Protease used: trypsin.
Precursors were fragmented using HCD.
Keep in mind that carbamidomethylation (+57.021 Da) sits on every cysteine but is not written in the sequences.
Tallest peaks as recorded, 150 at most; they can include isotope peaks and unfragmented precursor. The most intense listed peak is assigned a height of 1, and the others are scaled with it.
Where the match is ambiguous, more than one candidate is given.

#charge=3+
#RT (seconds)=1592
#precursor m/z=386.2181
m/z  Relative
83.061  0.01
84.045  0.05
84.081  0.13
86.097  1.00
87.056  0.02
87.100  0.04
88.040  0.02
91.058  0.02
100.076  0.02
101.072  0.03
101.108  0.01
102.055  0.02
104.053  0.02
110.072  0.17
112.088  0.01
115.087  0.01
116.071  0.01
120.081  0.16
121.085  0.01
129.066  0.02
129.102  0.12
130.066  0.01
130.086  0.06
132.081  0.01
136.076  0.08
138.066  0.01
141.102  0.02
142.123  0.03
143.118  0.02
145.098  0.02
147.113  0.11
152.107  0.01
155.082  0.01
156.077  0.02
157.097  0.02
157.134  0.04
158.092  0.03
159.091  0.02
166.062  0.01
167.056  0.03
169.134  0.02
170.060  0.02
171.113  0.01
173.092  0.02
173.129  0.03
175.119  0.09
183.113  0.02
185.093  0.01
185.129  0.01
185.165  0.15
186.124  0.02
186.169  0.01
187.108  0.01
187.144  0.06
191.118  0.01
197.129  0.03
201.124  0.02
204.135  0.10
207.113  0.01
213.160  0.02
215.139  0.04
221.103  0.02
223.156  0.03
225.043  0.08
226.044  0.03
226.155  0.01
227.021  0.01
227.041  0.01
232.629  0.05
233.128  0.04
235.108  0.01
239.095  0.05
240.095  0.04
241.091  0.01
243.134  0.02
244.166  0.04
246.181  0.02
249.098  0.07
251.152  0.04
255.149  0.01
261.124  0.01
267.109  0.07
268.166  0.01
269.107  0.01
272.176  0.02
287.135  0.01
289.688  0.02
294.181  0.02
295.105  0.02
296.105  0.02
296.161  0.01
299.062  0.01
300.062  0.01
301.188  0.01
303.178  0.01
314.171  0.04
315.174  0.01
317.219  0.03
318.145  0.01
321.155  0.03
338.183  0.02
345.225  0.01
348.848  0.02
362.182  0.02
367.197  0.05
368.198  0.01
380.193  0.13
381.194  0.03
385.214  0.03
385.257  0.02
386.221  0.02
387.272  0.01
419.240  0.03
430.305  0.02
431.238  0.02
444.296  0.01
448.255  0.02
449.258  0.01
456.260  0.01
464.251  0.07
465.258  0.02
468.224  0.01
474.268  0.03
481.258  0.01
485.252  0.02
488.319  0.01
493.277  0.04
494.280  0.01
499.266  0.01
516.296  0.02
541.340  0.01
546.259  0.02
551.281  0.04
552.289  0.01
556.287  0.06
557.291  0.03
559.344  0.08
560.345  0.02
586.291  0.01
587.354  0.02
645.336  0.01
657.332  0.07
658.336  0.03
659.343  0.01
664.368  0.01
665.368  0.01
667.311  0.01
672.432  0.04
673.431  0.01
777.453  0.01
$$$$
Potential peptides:
#1 IEHILSPYGK (99%)
PTMs: none
Molecular formula: C54H85N13O15
Theoretical neutral mass: 1155.6288 Da
Mass error: +3.2 ppm
Share of listed intensity explained: 53%
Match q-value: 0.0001
Neutral mass: 1155.632 Da
Marked peaks: 86.097 = imm L/I, 110.072 = imm H, 380.193 = b3, 84.081 = imm K-NH3, 129.102 = y1-H2O, 147.113 = y1, 204.135 = y2, 136.076 = imm Y, 464.251 = y4, 267.109 = internal EH, 249.098 = internal EH-H2O, 130.086 = y1-NH3, 367.197 = y3, 84.045 = imm E-H2O, 232.629 = y4++, 233.128 = internal PY-CO, 215.139 = a2, 87.100 = imm L/I iso1, 551.281 = y5, 251.152 = internal HI, 493.277 = b4, 223.156 = internal HI-CO, 381.194 = b3 iso1, 173.129 = internal LS-CO, 243.134 = b2, 102.055 = imm E, 362.182 = b3-H2O, 183.113 = internal LS-H2O, 186.124 = y2-H2O, 201.124 = internal LS, 157.097 = internal SP-CO, 465.258 = y4 iso1, 777.453 = y7, 261.124 = internal PY, 494.280 = b4 iso1, 368.198 = y3 iso1, 664.368 = y6, 552.289 = y5 iso1, 318.145 = internal PYG, 187.108 = y2-NH3, 185.093 = internal SP, 665.368 = y6 iso1, 101.108 = imm K